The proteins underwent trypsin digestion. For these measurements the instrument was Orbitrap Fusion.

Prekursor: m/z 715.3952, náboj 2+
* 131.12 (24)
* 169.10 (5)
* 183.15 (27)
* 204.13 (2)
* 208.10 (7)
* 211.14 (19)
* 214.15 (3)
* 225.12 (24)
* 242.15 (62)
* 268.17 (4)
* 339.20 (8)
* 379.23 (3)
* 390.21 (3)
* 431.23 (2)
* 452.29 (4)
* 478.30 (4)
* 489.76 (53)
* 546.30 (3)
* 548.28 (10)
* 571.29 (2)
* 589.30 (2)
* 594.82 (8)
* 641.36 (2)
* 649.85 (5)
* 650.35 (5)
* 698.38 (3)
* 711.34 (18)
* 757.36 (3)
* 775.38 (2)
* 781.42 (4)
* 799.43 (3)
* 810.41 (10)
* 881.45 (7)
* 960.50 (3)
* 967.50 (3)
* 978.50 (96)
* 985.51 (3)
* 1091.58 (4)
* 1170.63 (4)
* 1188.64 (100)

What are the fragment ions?
y2: 204.13
y3: 390.21
y5: 548.28
y6: 711.34
y7: 810.41
y8: 881.45
y9: 978.50
y9++: 489.76
y10: 1091.58
y10++: 546.30
y11: 1188.64
y11++: 594.82
b2: 242.15
b3: 339.20
b4: 452.29
y9-H2O: 960.50
y11-H2O: 1170.63
y12-H2O++: 649.85
b2-NH3: 225.12
a2: 214.15
int(PA): 169.10
int(PL-CO): 183.15
int(PL): 211.14
int(PAV): 268.17
int(PLPA): 379.23
int(PAVY): 431.23
int(PLPAV): 478.30
int(PLPAVY): 641.36
y12-H2O++ isotope: 650.35

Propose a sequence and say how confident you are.
IQPLPAVYGTWGK
Probability correct: 0.99